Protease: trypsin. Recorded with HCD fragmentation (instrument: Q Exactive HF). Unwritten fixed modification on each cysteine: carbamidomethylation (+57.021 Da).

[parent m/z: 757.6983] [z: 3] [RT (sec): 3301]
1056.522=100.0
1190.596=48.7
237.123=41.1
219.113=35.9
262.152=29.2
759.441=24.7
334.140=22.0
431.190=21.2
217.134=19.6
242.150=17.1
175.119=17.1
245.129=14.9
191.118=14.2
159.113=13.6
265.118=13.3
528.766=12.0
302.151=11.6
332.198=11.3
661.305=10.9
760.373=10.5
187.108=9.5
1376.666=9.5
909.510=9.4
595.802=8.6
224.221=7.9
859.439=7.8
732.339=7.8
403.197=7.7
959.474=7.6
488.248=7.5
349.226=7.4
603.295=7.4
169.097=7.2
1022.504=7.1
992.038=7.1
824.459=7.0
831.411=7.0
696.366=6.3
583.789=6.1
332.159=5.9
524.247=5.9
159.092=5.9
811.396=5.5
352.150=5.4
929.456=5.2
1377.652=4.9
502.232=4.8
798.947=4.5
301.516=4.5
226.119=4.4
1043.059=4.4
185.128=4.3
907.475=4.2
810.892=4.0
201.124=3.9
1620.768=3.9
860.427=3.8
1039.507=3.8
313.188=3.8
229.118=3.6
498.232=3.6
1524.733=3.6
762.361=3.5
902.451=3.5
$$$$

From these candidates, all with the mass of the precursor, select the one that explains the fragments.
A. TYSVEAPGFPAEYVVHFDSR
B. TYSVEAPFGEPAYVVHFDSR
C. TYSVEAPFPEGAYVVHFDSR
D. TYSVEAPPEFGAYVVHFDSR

B

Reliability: 0.99
Fragment ions: y1 = 175.119; a2 = 237.123; y2 = 262.152; b2 = 265.118; internal PFG = 302.151; internal PAY = 332.159; b3-H2O = 334.140; b3 = 352.150; internal PFGE = 431.190; y4 = 524.247; y10++ = 595.802; y5 = 661.305; y6 = 760.373; y13++ = 762.361; y14++ = 810.892; y14++ M+1 = 811.396; y7 = 859.439; y8 = 1022.504; y10 = 1190.596; y12 = 1376.666; y14 = 1620.768